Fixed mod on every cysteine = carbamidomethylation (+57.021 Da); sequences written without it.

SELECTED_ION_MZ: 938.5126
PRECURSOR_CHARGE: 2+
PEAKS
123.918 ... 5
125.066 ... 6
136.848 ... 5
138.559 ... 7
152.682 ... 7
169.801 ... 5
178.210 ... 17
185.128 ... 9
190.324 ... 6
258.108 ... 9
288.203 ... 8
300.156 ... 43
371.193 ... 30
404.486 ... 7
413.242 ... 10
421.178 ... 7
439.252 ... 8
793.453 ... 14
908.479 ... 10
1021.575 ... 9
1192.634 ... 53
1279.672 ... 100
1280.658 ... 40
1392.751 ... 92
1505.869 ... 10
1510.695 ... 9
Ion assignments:
- 288.203: y2+
- 793.453: y7+
- 908.479: y8+
- 1021.575: y9+
- 1192.634: y11+
- 1279.672: y12+
- 1392.751: y13+
- 185.128: b2+
- 300.156: b3+
- 371.193: b4+
- 258.108: internal-ADA
- 413.242: internal-DALL
Top hit: LADALLSGNLDTFASVLR
Probability: 0.99
Other contenders: none
Mods: none | Molecular formula: C83H138N22O27 | Calculated monoisotopic mass: 1875.0102 Da | Intensity explained: 74% | Backbone bonds with an ion: 10 of 17 | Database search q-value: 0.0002 | Stretches of unproven order: L1-A2, G8-N9, T12-V16, L17-R18

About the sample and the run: The study covers Spodoptera frugiperda and Trichoplusia ni. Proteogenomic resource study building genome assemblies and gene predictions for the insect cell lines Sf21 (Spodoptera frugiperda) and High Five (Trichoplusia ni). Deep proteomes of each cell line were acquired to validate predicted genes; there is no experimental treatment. Sample details: strain: High Five; material: cells; extract: tryptic peptides, high pH reversed-phase prefractionated; method: MaxQuant Andromeda peak list, HCD FTMS. Digested with trypsin. Processing: isotope clusters collapsed and converted to charge 1; other peaks left as measured.